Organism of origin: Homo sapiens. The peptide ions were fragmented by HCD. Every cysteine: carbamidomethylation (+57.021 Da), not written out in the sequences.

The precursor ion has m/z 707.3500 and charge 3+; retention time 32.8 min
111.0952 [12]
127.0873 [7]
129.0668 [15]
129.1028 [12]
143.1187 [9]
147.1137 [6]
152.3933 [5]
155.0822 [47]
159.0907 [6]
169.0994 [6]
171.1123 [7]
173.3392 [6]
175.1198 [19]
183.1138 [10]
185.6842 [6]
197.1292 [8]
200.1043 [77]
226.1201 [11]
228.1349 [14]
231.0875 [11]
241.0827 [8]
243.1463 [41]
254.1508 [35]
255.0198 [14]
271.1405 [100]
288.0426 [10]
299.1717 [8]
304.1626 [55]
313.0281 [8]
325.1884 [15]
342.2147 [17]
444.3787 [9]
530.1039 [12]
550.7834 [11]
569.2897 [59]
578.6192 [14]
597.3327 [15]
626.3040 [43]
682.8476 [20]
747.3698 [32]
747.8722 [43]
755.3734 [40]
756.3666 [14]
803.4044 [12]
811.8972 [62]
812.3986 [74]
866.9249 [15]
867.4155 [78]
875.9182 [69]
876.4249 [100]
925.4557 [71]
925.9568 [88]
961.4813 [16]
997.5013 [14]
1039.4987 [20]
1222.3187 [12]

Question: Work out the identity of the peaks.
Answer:
175.1198,y1
304.1626,y2
755.3734,y7
569.2897,y10++
626.3040,y11++
682.8476,y12++
747.3698,y13++
811.8972,y14++
875.9182,y15++
925.4557,y16++
129.0668,b2
200.1043,b3
271.1405,b4
756.3666,b8
866.9249,y15-H2O++
867.4155,y15-NH3++
243.1463,a4
127.0873,int. PG-CO
143.1187,int. AV-CO
155.0822,int. PG
171.1123,int. AV
226.1201,int. PGA
228.1349,int. VQ
299.1717,int. AVQ
325.1884,int. LNP
747.8722,y13++ iso1
812.3986,y14++ iso1
876.4249,y15++ iso1
925.9568,y16++ iso1

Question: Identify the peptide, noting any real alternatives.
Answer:
  GAAAVQEELNPERPPGAEER: almost certain

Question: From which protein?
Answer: Protein HEXIM1 (HEXIM1, O94992), residues 20 to 39.

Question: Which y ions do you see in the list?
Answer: y1, y2, y7, y10, y11, y12, y13, y14, y15 and y16.

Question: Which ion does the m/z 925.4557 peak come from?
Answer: m/z 925.4557, ion y16++, the last 16 residues (VQEELNPERPPGAEER), charge 2+.

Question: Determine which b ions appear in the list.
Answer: b2, b3, b4 and b8.